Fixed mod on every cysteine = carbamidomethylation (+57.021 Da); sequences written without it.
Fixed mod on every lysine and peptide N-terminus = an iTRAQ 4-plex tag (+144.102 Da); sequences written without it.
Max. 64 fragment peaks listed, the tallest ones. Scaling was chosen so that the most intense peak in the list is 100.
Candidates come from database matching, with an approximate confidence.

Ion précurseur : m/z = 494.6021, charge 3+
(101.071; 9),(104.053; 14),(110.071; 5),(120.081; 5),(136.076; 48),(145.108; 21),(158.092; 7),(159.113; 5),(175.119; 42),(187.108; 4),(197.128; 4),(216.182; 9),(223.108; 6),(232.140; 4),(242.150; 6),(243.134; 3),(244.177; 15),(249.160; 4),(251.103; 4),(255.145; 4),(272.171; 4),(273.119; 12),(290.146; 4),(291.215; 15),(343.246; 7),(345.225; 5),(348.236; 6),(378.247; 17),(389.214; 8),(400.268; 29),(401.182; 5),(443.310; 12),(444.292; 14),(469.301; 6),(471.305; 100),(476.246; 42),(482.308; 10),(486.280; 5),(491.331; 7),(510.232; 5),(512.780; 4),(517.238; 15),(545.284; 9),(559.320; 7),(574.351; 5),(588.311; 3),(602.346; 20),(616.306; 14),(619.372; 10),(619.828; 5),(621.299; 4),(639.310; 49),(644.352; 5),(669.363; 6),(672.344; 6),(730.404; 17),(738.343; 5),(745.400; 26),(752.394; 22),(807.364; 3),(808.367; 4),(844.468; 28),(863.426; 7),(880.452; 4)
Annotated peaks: immonium Q 101.071, immonium M 104.053, immonium Y 136.076, intact tag 145.108, y(1)-NH3 158.092, internal SV-CO 159.113, y(1) 175.119, internal SV 187.108, a(1) 216.182, internal YS-CO 223.108, internal QL 242.150, b(1) 244.177, internal YS 251.103, y(2)-NH3 273.119, y(2) 290.146, b(2) 343.246, y(3) 389.214, b(3) 400.268, a(4) 443.310, b(4) 471.305, y(4) 476.246, a(5) 574.351, b(5) 602.346, y(5)-H2O 621.299, y(5) 639.310, b(6) 730.404, y(6) 752.394, y(7)-NH3 863.426, y(7) 880.452
Top hit: VVGAMQLYSVDR (prob. 99%)
Modified residues: only the fixed ones; Formula: C62[13C]3H108N17[15N]O19S; Theoretical neutral mass: 1480.7830 Da; Stretches of unproven order: none

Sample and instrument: Source species: Mus musculus. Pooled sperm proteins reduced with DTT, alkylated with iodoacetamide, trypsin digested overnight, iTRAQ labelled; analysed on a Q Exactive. Conditions of this sample: material: sperm; itraq mix: Cmtm4 knockout and wild type. The peptides result from digestion with trypsin. Measurements were performed with Q Exactive as the instrument.